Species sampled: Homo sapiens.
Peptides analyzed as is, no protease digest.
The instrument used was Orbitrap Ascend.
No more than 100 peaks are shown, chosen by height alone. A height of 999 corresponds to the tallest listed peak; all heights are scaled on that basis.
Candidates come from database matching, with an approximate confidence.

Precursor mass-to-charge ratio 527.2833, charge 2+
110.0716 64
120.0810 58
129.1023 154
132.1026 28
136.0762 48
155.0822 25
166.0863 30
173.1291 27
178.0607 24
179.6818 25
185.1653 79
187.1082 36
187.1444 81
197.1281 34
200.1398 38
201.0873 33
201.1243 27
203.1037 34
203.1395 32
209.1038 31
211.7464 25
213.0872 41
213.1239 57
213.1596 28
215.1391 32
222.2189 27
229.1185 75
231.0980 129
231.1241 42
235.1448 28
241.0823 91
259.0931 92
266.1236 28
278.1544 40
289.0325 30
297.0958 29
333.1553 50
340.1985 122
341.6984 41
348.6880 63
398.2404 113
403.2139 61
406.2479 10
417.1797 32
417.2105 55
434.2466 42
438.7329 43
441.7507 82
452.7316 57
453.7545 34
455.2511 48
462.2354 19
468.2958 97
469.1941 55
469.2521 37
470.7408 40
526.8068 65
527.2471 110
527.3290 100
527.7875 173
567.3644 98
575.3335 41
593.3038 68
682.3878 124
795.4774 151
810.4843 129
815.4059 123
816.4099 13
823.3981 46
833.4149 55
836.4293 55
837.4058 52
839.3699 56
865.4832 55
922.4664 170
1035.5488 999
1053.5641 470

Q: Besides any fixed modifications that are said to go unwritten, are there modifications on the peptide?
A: No.

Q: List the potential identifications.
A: EELDVKHAL - 99%

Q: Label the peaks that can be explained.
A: 110.0716 is imm H; 132.1026 is y1; 203.1395 is y2; 231.0980 is a2; 241.0823 is b2-H2O; 259.0931 is b2; 340.1985 is y3; 341.6984 is y6^2+; 398.2404 is y7^2+; 417.2105 is b7-H2O^2+; 452.7316 is b8-H2O^2+; 453.7545 is y8-H2O^2+; 468.2958 is y4; 469.1941 is b4-H2O; 567.3644 is y5; 682.3878 is y6; 795.4774 is y7; 833.4149 is b7-H2O; 922.4664 is b8; 1053.5641 is p

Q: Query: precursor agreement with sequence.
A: The m/z calculates to 527.2824, so the error is +1.7 ppm.

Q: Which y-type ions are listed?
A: y1, y2, y3, y4, y5, y6 and y7.

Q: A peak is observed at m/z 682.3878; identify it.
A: m/z 682.3878 = y6; the last 6 residues (DVKHAL), charge 1+.

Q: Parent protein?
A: Structural maintenance of chromosomes protein 6 (SMC6, Q96SB8), residues 451 to 459.